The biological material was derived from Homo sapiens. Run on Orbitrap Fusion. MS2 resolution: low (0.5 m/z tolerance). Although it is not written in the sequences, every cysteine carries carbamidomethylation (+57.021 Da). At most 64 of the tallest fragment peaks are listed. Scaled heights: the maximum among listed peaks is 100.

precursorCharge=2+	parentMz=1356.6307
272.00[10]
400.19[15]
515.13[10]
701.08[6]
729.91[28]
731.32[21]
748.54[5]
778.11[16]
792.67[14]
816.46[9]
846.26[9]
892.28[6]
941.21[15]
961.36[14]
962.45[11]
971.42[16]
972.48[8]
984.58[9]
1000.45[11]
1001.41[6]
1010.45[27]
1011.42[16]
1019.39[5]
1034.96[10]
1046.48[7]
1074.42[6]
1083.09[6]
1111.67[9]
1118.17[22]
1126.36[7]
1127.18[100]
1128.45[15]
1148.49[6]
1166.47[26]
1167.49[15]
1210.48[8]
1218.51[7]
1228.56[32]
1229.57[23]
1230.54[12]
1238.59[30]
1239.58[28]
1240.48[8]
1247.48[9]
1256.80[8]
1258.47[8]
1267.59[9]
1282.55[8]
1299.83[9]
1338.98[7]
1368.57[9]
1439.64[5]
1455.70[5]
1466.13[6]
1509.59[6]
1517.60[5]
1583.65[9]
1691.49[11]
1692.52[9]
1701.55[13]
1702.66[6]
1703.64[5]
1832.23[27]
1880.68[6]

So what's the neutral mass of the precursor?
2711.247 Da, obtained as 2 × (m/z − 1.00728).

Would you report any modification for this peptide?
Yes, the peptide is modified: a heavy SILAC label on K19 and a heavy SILAC label on R26.

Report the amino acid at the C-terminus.
Arginine, written R.

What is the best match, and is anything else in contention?
LSSGDPSTSPSLSQTTPSK[Label:13C(6)15N(2)]DTDDQSR[Label:13C(6)15N(4)]
Assignment confidence: firm, 99%

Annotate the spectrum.
y21 2+ (1127.18); y10 (1166.47); y21-H2O 2+ (1118.17); y6 (731.32); y10 isotope (1167.49); y3 (400.19); y17 2+ (941.21); y14 2+ (792.67); y19 2+ (1034.96); y4 (515.13); y2 (272.00); y12 (1368.57); y14 (1583.65); y7 (846.26); b12-H2O (1111.67); y11 (1267.59); y18 2+ (984.58); y24 2+ (1256.80); y17 (1880.68); y10-H2O (1148.49); y16 2+ (892.28)

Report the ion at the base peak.
m/z 1127.18 is y21 2+: the last 21 residues (PSTSPSLSQTTPSKDTDDQSR), charge 2+.